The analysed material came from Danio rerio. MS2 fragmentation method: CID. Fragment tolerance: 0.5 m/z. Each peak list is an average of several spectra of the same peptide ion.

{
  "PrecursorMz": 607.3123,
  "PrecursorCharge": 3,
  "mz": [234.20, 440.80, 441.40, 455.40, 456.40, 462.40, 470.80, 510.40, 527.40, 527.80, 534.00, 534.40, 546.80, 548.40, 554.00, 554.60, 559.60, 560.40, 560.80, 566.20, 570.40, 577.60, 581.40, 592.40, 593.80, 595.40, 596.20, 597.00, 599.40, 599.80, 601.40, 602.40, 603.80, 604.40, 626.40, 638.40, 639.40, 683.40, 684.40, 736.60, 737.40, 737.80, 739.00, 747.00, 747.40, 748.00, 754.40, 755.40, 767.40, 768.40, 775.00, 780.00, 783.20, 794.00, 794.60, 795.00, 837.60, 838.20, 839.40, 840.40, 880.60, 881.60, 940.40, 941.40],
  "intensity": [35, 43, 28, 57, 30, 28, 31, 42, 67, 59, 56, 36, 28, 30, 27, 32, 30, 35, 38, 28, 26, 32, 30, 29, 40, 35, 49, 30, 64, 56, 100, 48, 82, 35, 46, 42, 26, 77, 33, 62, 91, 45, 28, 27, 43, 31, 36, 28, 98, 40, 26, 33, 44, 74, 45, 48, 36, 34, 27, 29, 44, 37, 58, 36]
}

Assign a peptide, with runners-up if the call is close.
  AALAQDPSWIEQYISK (99%)

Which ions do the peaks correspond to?
234.20 y2+ +SK
510.40 y4+ +YI
638.40 y5+ +Q
767.40 y6+ +E
880.60 y7+ +I
534.00 y8++ +W
577.60 y9++ +S
683.40 y11++ +DP
747.40 y12++ +Q
783.20 y13++ +A
455.40 b5+
570.40 b6+ +D
754.40 b8+ +PS
470.80 b9++ +W
527.40 b10++ +I
737.40 b13++ +EQY
794.00 b14++ +I
837.60 b15++ +S
601.40 p-H2O+++
768.40 y6+ M+1

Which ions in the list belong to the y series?
y2, y4, y5, y6, y7, y8, y9, y11, y12 and y13.

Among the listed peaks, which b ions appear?
b5, b6, b8, b9, b10, b13, b14 and b15.

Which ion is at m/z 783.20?
The m/z 783.20 peak is y13++, meaning the last 13 residues (AQDPSWIEQYISK), charge 2+.

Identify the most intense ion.
m/z 601.40 is labelled p-H2O+++, which refers to the whole peptide after loss of water.